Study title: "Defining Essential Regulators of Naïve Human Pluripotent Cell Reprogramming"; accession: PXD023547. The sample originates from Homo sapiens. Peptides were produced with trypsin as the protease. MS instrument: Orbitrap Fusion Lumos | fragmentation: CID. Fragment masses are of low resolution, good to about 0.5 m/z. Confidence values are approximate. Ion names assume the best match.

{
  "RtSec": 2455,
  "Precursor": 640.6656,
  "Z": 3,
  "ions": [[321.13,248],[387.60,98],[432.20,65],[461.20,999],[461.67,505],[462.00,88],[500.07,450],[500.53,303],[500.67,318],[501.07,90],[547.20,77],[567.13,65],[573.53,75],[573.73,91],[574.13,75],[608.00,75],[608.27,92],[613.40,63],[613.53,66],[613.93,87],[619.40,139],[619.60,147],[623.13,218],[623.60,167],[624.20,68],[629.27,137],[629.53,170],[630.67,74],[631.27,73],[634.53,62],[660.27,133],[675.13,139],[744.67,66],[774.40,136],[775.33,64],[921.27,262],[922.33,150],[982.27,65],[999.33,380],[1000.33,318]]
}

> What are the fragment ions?
432.20 = y3, 675.13 = y5, 999.33 = y8, 500.07 = y8 2+, 573.73 = y9 2+, 547.20 = b2, 660.27 = b3, 774.40 = b4, 387.60 = b4 2+, 921.27 = b5, 461.20 = b5 2+, 567.13 = b7 2+, 623.13 = b8 2+, 744.67 = b10 2+, 634.53 = precursor-H2O 3+, 775.33 = b4 iso1, 922.33 = b5 iso1

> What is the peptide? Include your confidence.
(tmtpro)-EILNM(ox)PNLNEEQR
Assignment confidence: 0.99

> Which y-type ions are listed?
y3, y5, y8 and y9.

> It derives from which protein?
Immunoglobulin G-binding protein A (spa, P38507, Staphylococcus aureus), residues 110 to 122.